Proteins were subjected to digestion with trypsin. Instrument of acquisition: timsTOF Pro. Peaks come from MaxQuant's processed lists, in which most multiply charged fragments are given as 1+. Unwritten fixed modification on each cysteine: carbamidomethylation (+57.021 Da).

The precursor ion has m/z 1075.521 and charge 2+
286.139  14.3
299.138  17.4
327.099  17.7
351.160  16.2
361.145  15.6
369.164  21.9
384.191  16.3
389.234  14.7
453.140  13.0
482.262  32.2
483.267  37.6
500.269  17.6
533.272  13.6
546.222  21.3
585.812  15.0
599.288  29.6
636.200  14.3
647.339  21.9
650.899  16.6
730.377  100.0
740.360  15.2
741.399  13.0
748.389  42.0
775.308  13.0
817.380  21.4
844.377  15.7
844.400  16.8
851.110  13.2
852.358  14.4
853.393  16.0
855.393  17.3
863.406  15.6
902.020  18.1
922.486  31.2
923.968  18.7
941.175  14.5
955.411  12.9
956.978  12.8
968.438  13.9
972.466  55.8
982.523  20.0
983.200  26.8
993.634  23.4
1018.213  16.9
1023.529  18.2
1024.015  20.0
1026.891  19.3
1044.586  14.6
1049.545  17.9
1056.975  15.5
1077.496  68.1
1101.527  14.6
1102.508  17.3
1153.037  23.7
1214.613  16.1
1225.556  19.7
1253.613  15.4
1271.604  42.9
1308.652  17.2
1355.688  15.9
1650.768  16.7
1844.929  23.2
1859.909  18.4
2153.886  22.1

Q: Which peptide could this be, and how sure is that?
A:
#1 EGVTIFTMGIEGANPDELEK | 0.99

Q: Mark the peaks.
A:
286.139 b3+
389.234 y3+
482.262 b5-H2O+
500.269 b5+
599.288 y11-NH3++
647.339 b6+
730.377 b7-H2O+
748.389 b7+
817.380 y15-NH3++
844.400 y7+
972.466 y9+
1049.545 b10+
1101.527 y10+
1214.613 y11+
1253.613 y12-H2O+
1271.604 y12+
1650.768 y15+

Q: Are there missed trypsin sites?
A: Missed cleavages: none.

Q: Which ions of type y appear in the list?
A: y3, y7, y9, y10, y11, y12 and y15.

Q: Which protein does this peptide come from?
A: Collagen alpha-6(VI) chain (Col6a6, Q8C6K9), residues 357 to 376.

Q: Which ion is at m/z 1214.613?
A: m/z 1214.613 is labelled y11+, which refers to the last 11 residues (IEGANPDELEK), charge 1+.